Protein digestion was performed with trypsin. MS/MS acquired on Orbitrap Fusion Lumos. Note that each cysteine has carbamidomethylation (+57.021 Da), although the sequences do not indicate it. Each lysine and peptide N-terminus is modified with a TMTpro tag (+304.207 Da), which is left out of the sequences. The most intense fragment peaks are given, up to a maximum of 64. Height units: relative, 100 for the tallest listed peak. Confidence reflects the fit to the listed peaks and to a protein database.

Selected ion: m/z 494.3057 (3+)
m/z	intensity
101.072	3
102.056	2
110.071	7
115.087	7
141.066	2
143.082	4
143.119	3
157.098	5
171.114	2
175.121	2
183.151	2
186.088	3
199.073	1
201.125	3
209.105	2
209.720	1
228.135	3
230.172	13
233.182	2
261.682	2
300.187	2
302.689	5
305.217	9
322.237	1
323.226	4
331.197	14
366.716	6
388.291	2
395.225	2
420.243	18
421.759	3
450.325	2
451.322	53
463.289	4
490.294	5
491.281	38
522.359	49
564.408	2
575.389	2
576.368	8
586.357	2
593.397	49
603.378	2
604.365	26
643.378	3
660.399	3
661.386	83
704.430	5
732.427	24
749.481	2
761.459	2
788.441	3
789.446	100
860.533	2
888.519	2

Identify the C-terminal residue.
It is lysine (K).

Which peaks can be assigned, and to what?
451.32 = y1; 522.36 = y2; 261.68 = y2^2; 593.40 = y3; 749.48 = y5; 420.24 = b1; 491.28 = b2; 604.37 = b3; 661.39 = b4; 732.43 = b5; 789.45 = b6; 888.52 = b7; 575.39 = y3-H2O; 586.36 = b3-H2O; 643.38 = b4-H2O; 463.29 = a2; 576.37 = a3; 704.43 = a5; 115.09 = internal-AA-CO; 143.08 = internal-AA; 143.12 = internal-LG-CO; 157.10 = internal-GV; 171.11 = internal-LG; 186.09 = internal-GAG; 228.14 = internal-AGV; 305.22 = whole tag

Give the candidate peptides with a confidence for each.
  DALGAGVAAK [almost certain, 99%]

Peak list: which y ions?
y1, y2, y3 and y5.

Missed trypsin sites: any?
Missed sites: 0.

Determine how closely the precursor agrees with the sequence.
By calculation the m/z is 494.3042, which means an error of +3.1 ppm.